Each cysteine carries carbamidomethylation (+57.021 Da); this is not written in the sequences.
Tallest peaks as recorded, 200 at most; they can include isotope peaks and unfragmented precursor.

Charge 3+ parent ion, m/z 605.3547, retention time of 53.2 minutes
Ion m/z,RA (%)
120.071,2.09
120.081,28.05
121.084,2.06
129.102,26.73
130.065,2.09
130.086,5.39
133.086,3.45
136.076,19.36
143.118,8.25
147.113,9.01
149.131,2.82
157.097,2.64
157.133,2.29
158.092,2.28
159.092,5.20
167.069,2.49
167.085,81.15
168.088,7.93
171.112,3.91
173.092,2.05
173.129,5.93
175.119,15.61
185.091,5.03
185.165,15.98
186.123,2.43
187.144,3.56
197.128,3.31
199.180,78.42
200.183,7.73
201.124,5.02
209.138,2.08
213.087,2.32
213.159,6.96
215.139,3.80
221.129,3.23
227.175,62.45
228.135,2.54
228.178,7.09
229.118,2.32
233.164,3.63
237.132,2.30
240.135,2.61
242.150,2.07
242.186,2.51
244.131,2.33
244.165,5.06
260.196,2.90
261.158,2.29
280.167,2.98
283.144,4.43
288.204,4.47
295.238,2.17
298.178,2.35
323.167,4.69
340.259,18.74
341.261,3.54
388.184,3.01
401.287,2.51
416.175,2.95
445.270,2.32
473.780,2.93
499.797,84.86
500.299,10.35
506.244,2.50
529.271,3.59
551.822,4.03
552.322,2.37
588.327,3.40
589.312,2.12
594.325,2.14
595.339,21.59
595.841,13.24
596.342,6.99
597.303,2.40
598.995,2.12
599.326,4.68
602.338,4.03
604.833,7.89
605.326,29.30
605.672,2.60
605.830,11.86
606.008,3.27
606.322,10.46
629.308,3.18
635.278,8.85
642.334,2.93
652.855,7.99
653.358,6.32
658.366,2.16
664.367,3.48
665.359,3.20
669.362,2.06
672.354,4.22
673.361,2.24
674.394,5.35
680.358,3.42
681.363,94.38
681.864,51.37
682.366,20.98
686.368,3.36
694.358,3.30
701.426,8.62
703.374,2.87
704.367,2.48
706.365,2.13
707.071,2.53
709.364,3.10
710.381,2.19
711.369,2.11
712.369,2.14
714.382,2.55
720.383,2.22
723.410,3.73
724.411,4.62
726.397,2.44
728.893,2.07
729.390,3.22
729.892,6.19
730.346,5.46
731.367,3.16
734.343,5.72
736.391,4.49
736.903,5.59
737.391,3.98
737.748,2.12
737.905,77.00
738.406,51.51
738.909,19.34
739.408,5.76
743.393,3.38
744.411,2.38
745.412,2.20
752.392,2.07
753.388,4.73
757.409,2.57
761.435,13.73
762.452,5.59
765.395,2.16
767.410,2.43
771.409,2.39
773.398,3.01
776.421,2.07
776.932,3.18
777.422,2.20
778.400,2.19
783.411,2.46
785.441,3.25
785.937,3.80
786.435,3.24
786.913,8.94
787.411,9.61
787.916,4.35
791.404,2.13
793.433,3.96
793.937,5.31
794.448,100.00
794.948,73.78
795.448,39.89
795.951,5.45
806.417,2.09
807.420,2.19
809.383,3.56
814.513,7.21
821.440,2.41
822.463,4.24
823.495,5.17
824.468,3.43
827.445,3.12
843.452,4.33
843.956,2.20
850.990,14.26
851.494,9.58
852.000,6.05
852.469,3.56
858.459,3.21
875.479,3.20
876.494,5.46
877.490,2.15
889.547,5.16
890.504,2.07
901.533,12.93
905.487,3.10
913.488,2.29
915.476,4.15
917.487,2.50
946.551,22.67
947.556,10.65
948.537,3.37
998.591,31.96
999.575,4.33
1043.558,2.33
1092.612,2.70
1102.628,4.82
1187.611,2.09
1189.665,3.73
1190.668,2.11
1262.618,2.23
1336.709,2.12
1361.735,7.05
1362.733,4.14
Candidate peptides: {"LLLIGDSGVGKSCLLLR": 0.99}
Modifications: only the fixed ones | Formula: C80H144N22O23S | Precursor mass error: -4.0 ppm | Matched intensity: 55% | Bond coverage: 14 of 16 | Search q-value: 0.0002 | Neutral mass: 1813.042 Da | Stretches of unproven order: G8-V9, C13-L14
Matched peaks:
- 794.448: y15^2
- 681.363: y13^2
- 199.180: a2
- 737.905: y14^2
- 794.948: y15^2 13C
- 227.175: b2
- 738.406: y14^2 13C
- 681.864: y13^2 13C
- 795.448: y15^2 13C2
- 129.102: int. GV-CO
- 946.551: y8
- 595.339: y11^2
- 682.366: y13^2 13C2
- 738.909: y14^2 13C2
- 340.259: b3
- 175.119: y1
- 850.990: y16^2
- 761.435: y6
- 595.841: y11^2 13C
- 947.556: y8 13C
- 851.494: y16^2 13C
- 143.118: int. IG-CO
- 652.855: y12^2
- 200.183: a2 13C
- 228.178: b2 13C
- 596.342: y11^2 13C2
- 653.358: y12^2 13C
- 852.000: y16^2 13C2
- 739.408: y14^2 13C3
- 795.951: y15^2 13C3
- 674.394: y5
- 1102.628: y10
- 288.204: y2
- 672.354: y13-H2O^2
- 551.822: y10^2
- 171.112: int. IG
- 785.937: y15-NH3^2
- 1189.665: y11
- 341.261: b3 13C
- 785.441: y15-H2O^2
- 786.435: y15-NH3^2 13C
- 729.390: y14-NH3^2
- 473.780: y8^2
- 642.334: b13-NH3^2
- 157.097: int. GV
- 401.287: y3
- 186.123: int. GK
- 744.411: y6-NH3
- 552.322: y10^2 13C
- 244.131: int. SGV
- 445.270: y7^2
- 158.092: y1-NH3
- 745.412: y6-NH3 13C
- 1190.668: y11 13C
- 728.893: y14-H2O^2

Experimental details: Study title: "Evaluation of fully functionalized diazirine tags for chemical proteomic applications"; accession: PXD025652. The sample derives from Homo sapiens. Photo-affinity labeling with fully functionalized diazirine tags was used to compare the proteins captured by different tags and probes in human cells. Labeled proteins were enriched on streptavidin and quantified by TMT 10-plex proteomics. Digestion was done with trypsin. Instrument: Orbitrap Fusion Lumos; fragmentation: HCD.